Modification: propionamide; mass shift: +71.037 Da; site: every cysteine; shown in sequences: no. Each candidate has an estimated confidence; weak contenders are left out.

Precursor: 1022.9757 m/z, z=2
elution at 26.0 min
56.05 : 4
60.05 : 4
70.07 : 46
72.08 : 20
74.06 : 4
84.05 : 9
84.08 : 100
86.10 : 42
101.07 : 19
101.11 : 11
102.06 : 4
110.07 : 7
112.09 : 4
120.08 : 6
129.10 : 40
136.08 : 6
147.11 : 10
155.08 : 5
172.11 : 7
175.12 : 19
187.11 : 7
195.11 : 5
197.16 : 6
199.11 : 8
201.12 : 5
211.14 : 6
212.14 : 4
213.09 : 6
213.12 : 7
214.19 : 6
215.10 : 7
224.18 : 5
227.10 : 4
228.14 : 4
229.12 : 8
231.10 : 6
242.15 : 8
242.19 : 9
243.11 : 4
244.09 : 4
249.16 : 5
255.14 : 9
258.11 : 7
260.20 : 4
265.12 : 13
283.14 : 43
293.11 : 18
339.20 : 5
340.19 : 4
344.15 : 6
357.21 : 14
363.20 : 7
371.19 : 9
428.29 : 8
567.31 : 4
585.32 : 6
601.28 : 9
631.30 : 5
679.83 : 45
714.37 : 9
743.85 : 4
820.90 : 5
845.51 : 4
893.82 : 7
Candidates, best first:
1. KLDVEEPDSANSSFYSTR (0.90)
Mass error: -0.8 ppm; Backbone bonds with an ion: 6 of 17; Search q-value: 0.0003; From protein: Nuclear mitotic apparatus protein 1 (NUMA1, Q14980); Protein positions: 1822-1839; Taxon: Homo sapiens; Stretches of unproven order: K1-L2, V4-E5, P7-Y15, S16-T17
Explained peaks: 60.05 immonium S, 70.07 immonium P, 72.08 immonium V, 74.06 immonium T, 84.05 immonium E-H2O, 84.08 immonium K-NH3, 86.10 immonium L/I, 101.11 a1, 102.06 immonium E, 112.09 immonium R-NH3, 120.08 immonium F, 136.08 immonium Y, 175.12 y1, 214.19 a2, 224.18 b2-H2O, 242.19 b2, 339.20 b3-H2O, 340.19 b3-NH3, 344.15 int. DVE, 357.21 b3, 363.20 y3, 585.32 b5, 714.37 b6

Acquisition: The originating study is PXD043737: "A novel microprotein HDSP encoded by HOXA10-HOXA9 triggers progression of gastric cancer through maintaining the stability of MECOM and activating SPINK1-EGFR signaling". Origin (species): Homo sapiens. Protein cleavage by trypsin. Spectra were acquired by HCD fragmentation; the instrument was Q Exactive HF.